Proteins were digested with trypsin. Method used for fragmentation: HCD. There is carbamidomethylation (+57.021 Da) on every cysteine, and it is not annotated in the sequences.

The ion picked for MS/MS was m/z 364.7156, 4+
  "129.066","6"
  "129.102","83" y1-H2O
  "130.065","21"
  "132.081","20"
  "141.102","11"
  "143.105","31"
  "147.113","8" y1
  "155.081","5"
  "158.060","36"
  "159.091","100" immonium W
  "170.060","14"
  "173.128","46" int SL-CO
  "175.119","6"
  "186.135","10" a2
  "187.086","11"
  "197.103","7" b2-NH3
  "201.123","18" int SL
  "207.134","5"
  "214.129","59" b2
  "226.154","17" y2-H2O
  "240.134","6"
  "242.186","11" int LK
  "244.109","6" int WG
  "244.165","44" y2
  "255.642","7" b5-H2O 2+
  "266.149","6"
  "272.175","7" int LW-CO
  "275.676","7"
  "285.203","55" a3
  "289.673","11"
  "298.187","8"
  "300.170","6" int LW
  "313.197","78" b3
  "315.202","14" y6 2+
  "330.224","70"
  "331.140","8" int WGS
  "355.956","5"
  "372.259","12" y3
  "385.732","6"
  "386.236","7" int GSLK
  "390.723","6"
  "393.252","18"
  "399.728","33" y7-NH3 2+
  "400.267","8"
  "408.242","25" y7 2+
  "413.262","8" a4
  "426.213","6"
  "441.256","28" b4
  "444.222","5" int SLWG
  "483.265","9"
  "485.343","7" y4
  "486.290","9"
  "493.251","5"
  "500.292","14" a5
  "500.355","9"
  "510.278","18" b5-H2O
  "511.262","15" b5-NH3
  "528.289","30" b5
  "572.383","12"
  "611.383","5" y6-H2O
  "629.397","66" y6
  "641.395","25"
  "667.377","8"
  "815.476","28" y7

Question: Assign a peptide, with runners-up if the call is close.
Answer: RGVQSLWGSLKPK 99%